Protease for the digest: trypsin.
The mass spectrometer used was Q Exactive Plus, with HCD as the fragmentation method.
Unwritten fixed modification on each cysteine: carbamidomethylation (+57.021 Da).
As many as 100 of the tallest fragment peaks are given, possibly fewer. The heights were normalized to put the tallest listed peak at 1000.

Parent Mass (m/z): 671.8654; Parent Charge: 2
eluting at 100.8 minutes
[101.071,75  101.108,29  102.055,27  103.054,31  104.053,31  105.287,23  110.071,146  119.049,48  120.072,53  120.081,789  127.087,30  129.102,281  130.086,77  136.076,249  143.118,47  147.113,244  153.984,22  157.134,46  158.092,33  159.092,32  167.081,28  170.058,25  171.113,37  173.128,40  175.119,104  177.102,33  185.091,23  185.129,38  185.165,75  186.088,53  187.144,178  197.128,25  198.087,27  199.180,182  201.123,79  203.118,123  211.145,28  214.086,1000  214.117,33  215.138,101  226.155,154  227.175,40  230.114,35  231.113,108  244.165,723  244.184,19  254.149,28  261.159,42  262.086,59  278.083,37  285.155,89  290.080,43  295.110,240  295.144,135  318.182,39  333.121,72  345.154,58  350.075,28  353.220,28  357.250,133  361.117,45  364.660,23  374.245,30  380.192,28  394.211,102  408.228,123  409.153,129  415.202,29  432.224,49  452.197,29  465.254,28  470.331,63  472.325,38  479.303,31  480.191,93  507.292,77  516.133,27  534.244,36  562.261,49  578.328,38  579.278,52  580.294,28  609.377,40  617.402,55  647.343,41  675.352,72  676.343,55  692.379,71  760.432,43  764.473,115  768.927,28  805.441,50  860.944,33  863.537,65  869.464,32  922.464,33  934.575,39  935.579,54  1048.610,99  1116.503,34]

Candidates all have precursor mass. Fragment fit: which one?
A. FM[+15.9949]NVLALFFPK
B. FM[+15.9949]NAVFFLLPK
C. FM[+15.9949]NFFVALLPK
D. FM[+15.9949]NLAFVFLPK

Candidate B. Count of matched b and y ions: 7 for A, 12 for B, 8 for C and 7 for D.

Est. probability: 99%
Matched peaks: [(101.108, "immonium K"), (104.053, "immonium M"), (120.081, "immonium F"), (129.102, "y1-H2O"), (130.086, "y1-NH3"), (147.113, "y1"), (226.155, "y2-H2O"), (231.113, "b2-CH4SO"), (244.165, "y2"), (285.155, "internal NAV"), (295.110, "b2"), (318.182, "internal AVF"), (333.121, "internal M[+15.9949]NA"), (345.154, "b3-CH4SO"), (357.250, "y3"), (374.245, "internal FLL"), (394.211, "internal VFF"), (408.228, "internal FFL"), (409.153, "b3"), (432.224, "internal NAVF"), (452.197, "a4"), (470.331, "y4"), (480.191, "b4"), (507.292, "internal VFFL"), (617.402, "y5"), (764.473, "y6"), (863.537, "y7"), (934.575, "y8"), (1048.610, "y9")]